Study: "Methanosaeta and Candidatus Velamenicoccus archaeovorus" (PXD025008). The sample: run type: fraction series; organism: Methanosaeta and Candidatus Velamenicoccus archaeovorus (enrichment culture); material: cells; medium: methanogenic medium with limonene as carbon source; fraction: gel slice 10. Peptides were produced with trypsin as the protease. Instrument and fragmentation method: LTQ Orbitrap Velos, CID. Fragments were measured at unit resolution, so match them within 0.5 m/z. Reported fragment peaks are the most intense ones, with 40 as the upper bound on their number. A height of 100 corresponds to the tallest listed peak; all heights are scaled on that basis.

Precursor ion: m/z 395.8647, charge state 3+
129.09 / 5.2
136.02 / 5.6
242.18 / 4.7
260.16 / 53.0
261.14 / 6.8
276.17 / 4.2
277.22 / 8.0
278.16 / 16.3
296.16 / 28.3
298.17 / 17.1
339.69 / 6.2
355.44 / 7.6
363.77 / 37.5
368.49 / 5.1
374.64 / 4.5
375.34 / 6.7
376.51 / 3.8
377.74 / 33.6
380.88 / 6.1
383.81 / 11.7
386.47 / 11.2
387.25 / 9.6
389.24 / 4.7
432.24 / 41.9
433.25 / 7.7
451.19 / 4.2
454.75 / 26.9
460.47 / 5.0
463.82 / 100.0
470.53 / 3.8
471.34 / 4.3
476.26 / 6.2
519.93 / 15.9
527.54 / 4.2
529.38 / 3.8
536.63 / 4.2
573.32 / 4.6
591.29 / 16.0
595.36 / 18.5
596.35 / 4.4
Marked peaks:
| m/z | ion |
|---|---|
| 260.16 | y2 +IK |
| 375.34 | y3 +D |
| 432.24 | y4 +G |
| 595.36 | y5 +Y |
| 298.17 | y5++ |
| 519.93 | y9++ |
| 276.17 | b2 +FK |
| 476.26 | b4 +EA |
| 591.29 | b5 +D |
| 296.16 | b5++ |
| 377.74 | b6++ +Y |
| 463.82 | b8++ +GD |
| 129.09 | y1-H2O |
| 242.18 | y2-H2O |
| 573.32 | b5-H2O |
| 454.75 | b8-H2O++ |
| 136.02 | immonium Y |
| 433.25 | y4 M+1 |
| 596.35 | y5 M+1 |
Suggested sequence: FKEADYGDIK
How sure: confident
Elemental formula: C54H80N12O18 | Error: +0.8 ppm | Explained intensity: 70% | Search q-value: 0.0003 | Measured neutral mass: 1184.572 Da